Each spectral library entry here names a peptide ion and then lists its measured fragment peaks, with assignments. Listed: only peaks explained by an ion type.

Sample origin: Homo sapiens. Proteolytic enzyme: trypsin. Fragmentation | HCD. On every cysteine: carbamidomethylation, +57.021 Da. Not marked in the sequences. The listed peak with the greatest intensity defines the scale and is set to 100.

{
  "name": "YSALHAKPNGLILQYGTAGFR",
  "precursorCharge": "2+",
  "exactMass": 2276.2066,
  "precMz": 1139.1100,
  "peak_list": [[175.12, 10, "y1"], [181.11, 3, "int. HA-CO"], [185.13, 2, "int. AL"], [200.14, 2, "int. AK"], [209.10, 29, "int. HA"], [233.09, 5, "b2-H2O"], [251.15, 9, "int. LH"], [269.12, 2, "int. PNG"], [304.13, 14, "b3-H2O"], [322.14, 8, "b3"], [322.19, 12, "y2"], [337.20, 15, "int. HAK"], [379.21, 2, "y3"], [382.21, 3, "int. PNGL"], [393.22, 3, "int. ALHA"], [407.23, 4, "a4"], [435.23, 3, "b4"], [544.29, 27, "a5"], [554.27, 4, "b5-H2O"], [572.28, 32, "b5"], [615.32, 15, "a6"], [625.31, 11, "b6-H2O"], [643.32, 34, "b6"], [771.41, 22, "b7"], [899.45, 4, "y8"], [1012.52, 5, "y9"], [1125.59, 4, "y10"], [1489.80, 8, "b14-NH3"], [1506.81, 100, "y14"], [1634.90, 24, "y15"], [1705.93, 13, "y16"]]
}
ID confidence: 0.99